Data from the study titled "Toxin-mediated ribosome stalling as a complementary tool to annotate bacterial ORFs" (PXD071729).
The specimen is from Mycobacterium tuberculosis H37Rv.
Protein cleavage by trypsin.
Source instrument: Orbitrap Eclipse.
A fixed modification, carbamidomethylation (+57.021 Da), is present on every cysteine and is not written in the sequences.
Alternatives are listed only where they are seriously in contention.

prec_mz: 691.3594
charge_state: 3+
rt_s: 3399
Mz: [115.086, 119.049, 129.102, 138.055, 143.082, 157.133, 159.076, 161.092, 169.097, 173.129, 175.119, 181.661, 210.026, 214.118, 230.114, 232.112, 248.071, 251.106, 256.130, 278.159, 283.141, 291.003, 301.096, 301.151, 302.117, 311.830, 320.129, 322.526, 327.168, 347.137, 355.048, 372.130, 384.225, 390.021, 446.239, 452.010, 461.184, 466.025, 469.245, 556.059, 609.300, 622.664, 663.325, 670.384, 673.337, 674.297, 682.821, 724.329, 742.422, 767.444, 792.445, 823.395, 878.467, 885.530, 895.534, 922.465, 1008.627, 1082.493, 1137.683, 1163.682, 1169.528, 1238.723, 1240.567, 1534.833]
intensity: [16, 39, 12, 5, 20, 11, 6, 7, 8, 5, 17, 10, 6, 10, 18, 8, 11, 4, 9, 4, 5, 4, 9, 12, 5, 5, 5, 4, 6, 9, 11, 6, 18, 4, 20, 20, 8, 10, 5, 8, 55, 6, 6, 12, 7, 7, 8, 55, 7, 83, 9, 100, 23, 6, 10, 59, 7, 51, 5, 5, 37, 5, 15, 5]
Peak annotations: 161.09 [a2]; 175.12 [y1]; 384.23 [y7(2+)]; 670.38 [y6]; 767.44 [y7]; 792.45 [y15(2+)]; 878.47 [y17(2+)]; 895.53 [y8]; 1008.63 [y9]
Top candidate: TSQGDTTSGTQLKPPVEAVR, probability 0.90
Mods: none
Mass error: +0.9 ppm
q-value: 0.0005
Precursor neutral mass: 2071.056 Da
Probable co-eluting peptide: AAASCVVDYGVDR (2+, m/z 691.82): 143.08 [b2]; 214.12 [b3]; 301.15 [b4]; 446.24 [y4]; 461.18 [b5]; 609.30 [y5]; 724.33 [y6]; 823.40 [y7]; 922.47 [y8]; 1082.49 [y9]; 1169.53 [y10]; 1240.57 [y11]